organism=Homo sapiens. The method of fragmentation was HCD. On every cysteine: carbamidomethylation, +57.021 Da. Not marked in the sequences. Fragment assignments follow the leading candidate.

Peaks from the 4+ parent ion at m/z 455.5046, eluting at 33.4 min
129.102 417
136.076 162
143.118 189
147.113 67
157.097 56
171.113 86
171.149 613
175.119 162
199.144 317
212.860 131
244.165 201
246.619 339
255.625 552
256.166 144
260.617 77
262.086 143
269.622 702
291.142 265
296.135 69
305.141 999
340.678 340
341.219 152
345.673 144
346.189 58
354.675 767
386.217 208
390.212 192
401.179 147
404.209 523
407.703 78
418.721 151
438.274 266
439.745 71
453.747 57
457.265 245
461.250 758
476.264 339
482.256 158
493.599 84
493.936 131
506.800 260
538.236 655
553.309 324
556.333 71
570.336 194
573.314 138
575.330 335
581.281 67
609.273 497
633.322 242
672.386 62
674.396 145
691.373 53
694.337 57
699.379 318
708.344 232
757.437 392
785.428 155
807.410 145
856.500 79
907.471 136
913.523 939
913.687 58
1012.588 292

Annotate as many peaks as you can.
147.113 -> y1, 244.165 -> y2, 341.219 -> y3, 171.113 -> y3++, 438.274 -> y4, 757.437 -> y6, 856.500 -> y7, 913.523 -> y8, 457.265 -> y8++, 1012.588 -> y9, 506.800 -> y9++, 556.333 -> y10++, 401.179 -> b3, 538.236 -> b4, 269.622 -> b4++, 609.273 -> b5, 305.141 -> b5++, 708.344 -> b6, 354.675 -> b6++, 807.410 -> b7, 404.209 -> b7++, 453.747 -> b8++, 482.256 -> b9++, 691.373 -> b12++, 461.250 -> b12+++, 493.599 -> b13+++, 129.102 -> y1-H2O, 260.617 -> b4-H2O++, 296.135 -> b5-H2O++, 345.673 -> b6-H2O++, 581.281 -> a5, 157.097 -> internal VG, 171.149 -> internal VV-CO, 199.144 -> internal VV, 256.166 -> internal VVG, 476.264 -> internal GVYR, 136.076 -> imm Y, 493.936 -> b13+++ iso1

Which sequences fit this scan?
ERDHAVVVGVYRPPPK
Posterior probability: 0.98
Other contenders: none close

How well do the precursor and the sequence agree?
Compared with the calculated m/z (455.5048), the error amounts to -0.4 ppm.

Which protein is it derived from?
rRNA 2'-O-methyltransferase fibrillarin (FBL, P22087), residues 303 to 318.

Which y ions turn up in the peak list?
y1, y2, y3, y4, y6, y7, y8, y9 and y10.